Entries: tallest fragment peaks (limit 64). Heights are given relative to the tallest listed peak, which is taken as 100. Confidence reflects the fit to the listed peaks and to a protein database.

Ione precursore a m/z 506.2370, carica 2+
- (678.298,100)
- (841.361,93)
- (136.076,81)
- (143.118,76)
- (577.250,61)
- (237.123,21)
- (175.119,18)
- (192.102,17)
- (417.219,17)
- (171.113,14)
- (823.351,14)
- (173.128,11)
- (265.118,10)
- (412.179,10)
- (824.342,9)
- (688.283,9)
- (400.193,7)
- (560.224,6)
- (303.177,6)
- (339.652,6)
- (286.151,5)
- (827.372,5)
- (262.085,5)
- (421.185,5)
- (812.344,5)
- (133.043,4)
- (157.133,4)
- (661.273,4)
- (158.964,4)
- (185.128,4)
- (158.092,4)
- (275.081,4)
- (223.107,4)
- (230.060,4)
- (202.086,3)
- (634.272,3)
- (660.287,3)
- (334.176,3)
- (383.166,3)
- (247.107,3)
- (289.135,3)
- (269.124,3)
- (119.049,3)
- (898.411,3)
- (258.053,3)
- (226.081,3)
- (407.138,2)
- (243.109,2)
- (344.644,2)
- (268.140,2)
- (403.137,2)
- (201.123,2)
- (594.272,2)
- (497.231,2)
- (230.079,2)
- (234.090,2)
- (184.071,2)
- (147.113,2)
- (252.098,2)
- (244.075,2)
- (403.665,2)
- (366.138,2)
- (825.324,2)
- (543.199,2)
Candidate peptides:
#1 GIYTC(+57.02)NQR [99%]
Modifications: carbamidomethylation on C5
Molecular formula: C41H66N14O14S
Precursor mass error: -0.9 ppm
Bond coverage: 6 of 7
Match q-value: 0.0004
Observed mass: 1010.459 Da
Residues whose order the peaks leave open: G1-I2
Peak annotations:
* 678.298 = y5
* 841.361 = y6
* 136.076 = immonium Y
* 143.118 = a2
* 577.250 = y4
* 237.123 = internal YT-28
* 175.119 = y1
* 417.219 = y3
* 171.113 = b2
* 823.351 = y6-18
* 265.118 = internal YT
* 412.179 = y6-18^2
* 824.342 = y6-17
* 400.193 = y3-17
* 560.224 = y4-17
* 303.177 = y2
* 339.652 = y5^2
* 286.151 = y2-17
* 262.085 = internal TC(+57.02)
* 421.185 = y6^2
* 133.043 = immonium C(cam)
* 661.273 = y5-17
* 158.092 = y1-17
* 275.081 = internal C(+57.02)N
* 660.287 = y5-18
* 334.176 = b3
* 247.107 = internal YT-18
* 243.109 = internal NQ
* 403.137 = internal C(+57.02)NQ
* 497.231 = precursor-18^2
* 234.090 = internal TC(+57.02)-28
* 244.075 = internal TC(+57.02)-18

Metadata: Organism of origin: Mytilus galloprovincialis. Marine mussels were exposed for 3 days to benzo[a]pyrene, fullerene (nC60) or mixtures of benzo[a]pyrene with 1 mg/L nC60, against a DMSO vehicle control, to study the interaction of the two contaminants. Label-free shotgun proteomics of digestive gland tissue (3 pooled mussels per replicate) was used alongside DNA damage biomarkers and chemical uptake measurements. The sample: material: digestive gland. Enzyme used for proteolysis: trypsin. MS/MS acquired on LTQ Orbitrap Velos.